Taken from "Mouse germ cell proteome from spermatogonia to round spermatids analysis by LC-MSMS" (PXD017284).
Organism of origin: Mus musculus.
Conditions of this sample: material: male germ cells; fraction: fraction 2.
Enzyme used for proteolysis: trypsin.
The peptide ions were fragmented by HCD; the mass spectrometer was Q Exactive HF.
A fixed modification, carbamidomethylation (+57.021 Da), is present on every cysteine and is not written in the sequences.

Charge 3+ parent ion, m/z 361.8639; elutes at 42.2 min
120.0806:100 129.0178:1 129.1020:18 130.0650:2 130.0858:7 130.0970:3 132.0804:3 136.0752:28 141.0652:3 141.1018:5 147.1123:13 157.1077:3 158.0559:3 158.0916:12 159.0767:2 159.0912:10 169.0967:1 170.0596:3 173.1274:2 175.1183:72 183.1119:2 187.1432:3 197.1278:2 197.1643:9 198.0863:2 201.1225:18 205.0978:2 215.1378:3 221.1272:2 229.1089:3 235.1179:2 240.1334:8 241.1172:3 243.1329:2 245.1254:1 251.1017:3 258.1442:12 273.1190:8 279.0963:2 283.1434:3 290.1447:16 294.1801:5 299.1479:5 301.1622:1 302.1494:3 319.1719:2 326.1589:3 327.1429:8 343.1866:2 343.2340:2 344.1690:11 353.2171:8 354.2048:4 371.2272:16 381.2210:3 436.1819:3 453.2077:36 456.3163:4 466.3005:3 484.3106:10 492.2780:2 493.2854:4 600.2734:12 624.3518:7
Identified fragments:
  175.1183 y1
  290.1447 y2
  453.2077 y3
  600.2734 y4
  258.1442 b2
  371.2272 b3
  484.3106 b4
  157.1077 y1-H2O
  158.0916 y1-NH3
  273.1190 y2-NH3
  436.1819 y3-NH3
  240.1334 b2-H2O
  241.1172 b2-NH3
  353.2171 b3-H2O
  354.2048 b3-NH3
  466.3005 b4-H2O
  343.2340 a3
  456.3163 a4
  215.1378 int EI-CO
  243.1329 int EI
  251.1017 int YD-CO
  279.0963 int YD
  120.0806 Imm-F
  136.0752 Imm-Y
Ranking:
1) KEILFYDR, confident, 99%
Modified residues: none
Theoretical neutral mass: 1082.5760 Da
Precursor error: -5.7 ppm
Matched intensity: 67%
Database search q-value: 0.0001
Organism: Mus musculus
Order not shown by the fragments: K1-E2